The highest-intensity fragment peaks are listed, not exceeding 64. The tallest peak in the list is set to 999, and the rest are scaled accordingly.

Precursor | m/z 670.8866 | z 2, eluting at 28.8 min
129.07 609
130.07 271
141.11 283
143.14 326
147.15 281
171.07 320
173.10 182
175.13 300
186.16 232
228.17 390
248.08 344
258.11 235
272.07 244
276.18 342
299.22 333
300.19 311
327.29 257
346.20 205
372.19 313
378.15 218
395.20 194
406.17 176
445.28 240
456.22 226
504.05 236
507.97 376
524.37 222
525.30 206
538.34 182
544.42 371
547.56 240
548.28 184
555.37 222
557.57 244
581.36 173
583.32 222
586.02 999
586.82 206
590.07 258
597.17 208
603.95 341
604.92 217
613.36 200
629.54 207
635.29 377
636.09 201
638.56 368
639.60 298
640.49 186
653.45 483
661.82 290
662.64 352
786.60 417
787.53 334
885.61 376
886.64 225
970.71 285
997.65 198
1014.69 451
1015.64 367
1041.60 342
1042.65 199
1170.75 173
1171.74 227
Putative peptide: AVGVEVNKVVGNR (prob. 99%)
Molecular formula: C57H101N19O18 | Calculated monoisotopic mass: 1339.7572 Da | Precursor error: +1.1 ppm | Bond coverage: 9 of 12 | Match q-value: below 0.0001 | Organism: Toxoplasma gondii | Precursor neutral mass: 1339.759 Da | Residues the ladder does not order: A1-V2, N7-K8, G11-N12
Explained peaks:
m/z 143.14: a2
m/z 171.07: b2
m/z 175.13: y1
m/z 228.17: b3
m/z 327.29: b4
m/z 346.20: y3
m/z 445.28: y4
m/z 456.22: b5
m/z 507.97: y9++
m/z 544.42: y5
m/z 555.37: b6
m/z 557.57: y10++
m/z 586.02: y11++
m/z 661.82: precursor-H2O++
m/z 786.60: y7
m/z 885.61: y8
m/z 886.64: y8 iso1
m/z 997.65: y9-NH3
m/z 1014.69: y9
m/z 1015.64: y9 iso1
m/z 1170.75: y11

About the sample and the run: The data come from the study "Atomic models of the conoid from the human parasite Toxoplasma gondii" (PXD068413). The sample derives from Toxoplasma gondii. The protease used was trypsin. Instrument: Orbitrap Eclipse. Fragments were measured at unit resolution, so match them within 0.5 m/z.